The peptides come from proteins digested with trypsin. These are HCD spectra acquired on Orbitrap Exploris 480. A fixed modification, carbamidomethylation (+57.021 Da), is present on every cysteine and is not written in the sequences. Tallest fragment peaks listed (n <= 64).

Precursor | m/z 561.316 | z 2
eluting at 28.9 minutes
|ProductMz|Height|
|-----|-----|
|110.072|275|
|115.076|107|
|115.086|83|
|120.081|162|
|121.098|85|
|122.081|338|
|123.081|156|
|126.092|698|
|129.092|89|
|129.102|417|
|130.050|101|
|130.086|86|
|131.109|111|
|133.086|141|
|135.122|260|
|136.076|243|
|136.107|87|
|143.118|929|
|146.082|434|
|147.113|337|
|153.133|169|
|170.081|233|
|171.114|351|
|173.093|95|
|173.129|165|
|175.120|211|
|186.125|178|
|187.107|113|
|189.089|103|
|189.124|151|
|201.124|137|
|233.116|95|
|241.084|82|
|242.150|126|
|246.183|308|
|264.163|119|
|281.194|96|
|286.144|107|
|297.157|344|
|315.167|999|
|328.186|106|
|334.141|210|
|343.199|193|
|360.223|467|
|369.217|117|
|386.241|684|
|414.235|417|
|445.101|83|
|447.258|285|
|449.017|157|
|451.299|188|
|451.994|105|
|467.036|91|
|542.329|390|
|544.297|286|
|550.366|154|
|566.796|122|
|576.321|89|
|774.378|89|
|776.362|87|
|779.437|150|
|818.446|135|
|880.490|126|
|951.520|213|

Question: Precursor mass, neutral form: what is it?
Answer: By the relation M = (m/z − 1.00728) × 2, M is 1120.617 Da.

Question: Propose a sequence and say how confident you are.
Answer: GIATNDVGIQK(+6.02) (prob. 99%)

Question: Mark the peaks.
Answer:
135.12	y1-H2O
136.11	y1-NH3
143.12	a2
153.13	y1
171.11	b2
242.15	b3
264.16	y2-NH3
281.19	y2
343.20	b4
451.30	y4
550.37	y5
779.44	y7
880.49	y8
951.52	y9

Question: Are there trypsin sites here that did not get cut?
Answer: No.